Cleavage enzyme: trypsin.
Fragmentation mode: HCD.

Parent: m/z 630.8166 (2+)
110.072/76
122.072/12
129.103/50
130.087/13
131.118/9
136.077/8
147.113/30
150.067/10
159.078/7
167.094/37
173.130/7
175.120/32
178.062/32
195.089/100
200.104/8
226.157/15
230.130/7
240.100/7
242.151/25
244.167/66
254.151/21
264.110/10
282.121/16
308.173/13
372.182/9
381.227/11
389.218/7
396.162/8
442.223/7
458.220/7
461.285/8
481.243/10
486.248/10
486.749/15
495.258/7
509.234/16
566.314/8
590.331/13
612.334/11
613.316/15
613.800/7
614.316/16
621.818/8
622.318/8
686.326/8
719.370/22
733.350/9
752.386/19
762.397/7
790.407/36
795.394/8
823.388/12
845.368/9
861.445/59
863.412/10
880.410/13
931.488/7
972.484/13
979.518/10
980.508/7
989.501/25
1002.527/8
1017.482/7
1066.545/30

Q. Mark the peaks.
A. 147.113: y1 +K; 244.167: y2 +P; 381.227: y3 +H; 752.386: y6 +WNA; 979.518: y8 +NI; 1066.545: y9 +S; 195.089: b2 +GH; 282.121: b3 +S; 396.162: b4 +N; 880.410: b8; 509.234: b9^2 +H; 129.103: y1-18; 130.087: y1-17; 226.157: y2-18; 264.110: b3-18; 167.094: a2; 621.818: parent-18^2; 110.072: imm(H); 622.318: parent-18^2 13C

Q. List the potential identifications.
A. GHSNIWNAHPK
Confidence in the match: firm, 99%

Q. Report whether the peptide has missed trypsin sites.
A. The peptide contains none.